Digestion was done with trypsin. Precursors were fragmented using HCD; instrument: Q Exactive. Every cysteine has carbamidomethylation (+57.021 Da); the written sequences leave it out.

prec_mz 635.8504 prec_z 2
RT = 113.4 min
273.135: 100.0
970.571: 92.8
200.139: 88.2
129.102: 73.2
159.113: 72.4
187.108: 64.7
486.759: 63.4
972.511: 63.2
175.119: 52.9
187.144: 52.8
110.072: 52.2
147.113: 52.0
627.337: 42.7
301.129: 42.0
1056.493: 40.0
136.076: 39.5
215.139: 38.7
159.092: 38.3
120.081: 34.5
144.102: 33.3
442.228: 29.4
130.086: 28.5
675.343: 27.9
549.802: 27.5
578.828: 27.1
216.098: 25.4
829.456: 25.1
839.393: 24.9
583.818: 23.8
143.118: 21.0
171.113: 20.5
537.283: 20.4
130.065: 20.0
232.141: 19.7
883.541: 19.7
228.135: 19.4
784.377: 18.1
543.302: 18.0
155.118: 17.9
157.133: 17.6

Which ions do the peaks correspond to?
- y1, 147.113
- y7, 883.541
- y8, 970.571
- y9 2+, 578.828
- b2, 301.129
- b7 2+, 442.228
- y1-H2O, 129.102
- y1-NH3, 130.086
- a2, 273.135
- p-NH3 2+, 627.337
- imm. W, 159.092

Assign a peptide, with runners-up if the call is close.
NWSELRPQLK
Confidence: very strong, 99%
Could also be: nothing close

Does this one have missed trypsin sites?
There are none.

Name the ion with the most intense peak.
Peak m/z 273.135 -> a2: the first 2 residues (NW), charge 1+, minus CO.

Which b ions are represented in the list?
b2 and b7.